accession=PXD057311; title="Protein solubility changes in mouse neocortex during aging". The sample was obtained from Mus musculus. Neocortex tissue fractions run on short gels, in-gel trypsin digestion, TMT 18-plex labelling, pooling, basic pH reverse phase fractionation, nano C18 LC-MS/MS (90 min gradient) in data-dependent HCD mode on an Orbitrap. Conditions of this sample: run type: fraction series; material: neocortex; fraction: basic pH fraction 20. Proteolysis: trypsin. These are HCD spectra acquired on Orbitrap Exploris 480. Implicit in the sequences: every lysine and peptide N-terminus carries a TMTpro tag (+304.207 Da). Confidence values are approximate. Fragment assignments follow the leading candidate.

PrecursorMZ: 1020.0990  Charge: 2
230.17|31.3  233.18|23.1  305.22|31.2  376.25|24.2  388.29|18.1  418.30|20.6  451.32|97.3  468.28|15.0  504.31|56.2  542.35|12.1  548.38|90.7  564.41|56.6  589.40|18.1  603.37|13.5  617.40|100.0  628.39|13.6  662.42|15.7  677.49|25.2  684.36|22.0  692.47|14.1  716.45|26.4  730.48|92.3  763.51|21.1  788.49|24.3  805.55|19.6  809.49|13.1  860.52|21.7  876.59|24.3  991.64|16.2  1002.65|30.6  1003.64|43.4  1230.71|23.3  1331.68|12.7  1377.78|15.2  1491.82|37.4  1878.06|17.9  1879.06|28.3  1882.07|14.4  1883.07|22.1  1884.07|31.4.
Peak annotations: 451.32 [y1+] | 548.38 [y2+] | 662.42 [y3+] | 809.49 [y4+] | 468.28 [b1+] | 684.36 [b3+] | 1230.71 [b5+] | 1377.78 [b6+] | 1491.82 [b7+] | 305.22 [tag ion]
Peptide matches: {"YTDNKFNPK": 0.99}
Chemical formula: C75[13C]21H150N16[15N]6O25 | Calculated mass: 2038.1669 Da | Error: +8.1 ppm | Explained intensity: 29% | Bond coverage: 6 of 8 | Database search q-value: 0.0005 | Protein match: Ras-related protein Rab-27B (Rab27b, Q99P58) | Protein positions: 29-37 | Neutral mass: 2038.183 Da | Order not fixed by the main ion series: T2-D3, N4-K5